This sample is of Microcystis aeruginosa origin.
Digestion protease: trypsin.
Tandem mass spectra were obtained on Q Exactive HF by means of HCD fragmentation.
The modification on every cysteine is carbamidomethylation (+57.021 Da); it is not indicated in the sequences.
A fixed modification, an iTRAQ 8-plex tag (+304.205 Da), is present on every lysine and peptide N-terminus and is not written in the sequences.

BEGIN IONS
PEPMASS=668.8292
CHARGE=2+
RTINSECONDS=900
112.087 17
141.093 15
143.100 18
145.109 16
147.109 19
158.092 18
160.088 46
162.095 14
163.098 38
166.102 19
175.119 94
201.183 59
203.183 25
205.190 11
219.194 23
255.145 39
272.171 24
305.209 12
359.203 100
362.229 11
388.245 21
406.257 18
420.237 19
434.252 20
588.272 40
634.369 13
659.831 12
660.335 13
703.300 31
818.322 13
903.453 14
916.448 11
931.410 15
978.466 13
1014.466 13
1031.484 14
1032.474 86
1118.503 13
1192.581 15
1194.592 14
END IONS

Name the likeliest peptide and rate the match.
1. TLN(deam)DNDSPR | 99%

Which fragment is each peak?
112.087,R-NH3 immonium
158.092,y1-NH3
175.119,y1
255.145,y2-NH3
272.171,y2
359.203,y3
406.257,b1
588.272,y5
634.369,b3
659.831,prec-H2O^2+
660.335,prec-H2O^2+ isotope
703.300,y6
818.322,y7
931.410,y8
978.466,b6